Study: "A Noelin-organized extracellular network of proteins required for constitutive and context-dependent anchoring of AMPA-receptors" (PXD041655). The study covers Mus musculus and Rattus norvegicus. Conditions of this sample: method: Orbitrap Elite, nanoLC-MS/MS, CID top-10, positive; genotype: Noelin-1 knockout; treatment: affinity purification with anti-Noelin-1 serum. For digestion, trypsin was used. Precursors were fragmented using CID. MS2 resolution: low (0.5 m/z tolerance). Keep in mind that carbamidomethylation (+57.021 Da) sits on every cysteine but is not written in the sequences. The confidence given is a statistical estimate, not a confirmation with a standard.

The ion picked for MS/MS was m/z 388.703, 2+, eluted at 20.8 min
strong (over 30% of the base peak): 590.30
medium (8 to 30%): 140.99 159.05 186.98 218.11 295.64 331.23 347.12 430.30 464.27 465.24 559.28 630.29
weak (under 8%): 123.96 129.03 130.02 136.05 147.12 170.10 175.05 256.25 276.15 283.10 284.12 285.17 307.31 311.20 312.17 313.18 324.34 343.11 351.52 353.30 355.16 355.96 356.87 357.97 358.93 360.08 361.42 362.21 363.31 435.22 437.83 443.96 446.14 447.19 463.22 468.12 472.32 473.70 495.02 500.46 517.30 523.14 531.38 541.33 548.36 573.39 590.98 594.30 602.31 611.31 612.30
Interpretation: GECVLAK (99%)
Chemical formula: C32H57N9O11S
Calculated mass: 775.3898 Da
Explained intensity: 59%
Cleavages seen: 5 of 6
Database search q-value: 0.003
Residues whose order the peaks leave open: G1-E2
Ion assignments:
m/z 147.12: y1
m/z 159.05: a2
m/z 186.98: b2
m/z 218.11: y2
m/z 295.64: y5++
m/z 331.23: y3
m/z 347.12: b3
m/z 430.30: y4
m/z 446.14: b4
m/z 559.28: b5
m/z 590.30: y5
m/z 602.31: a6
m/z 612.30: b6-H2O
m/z 630.29: b6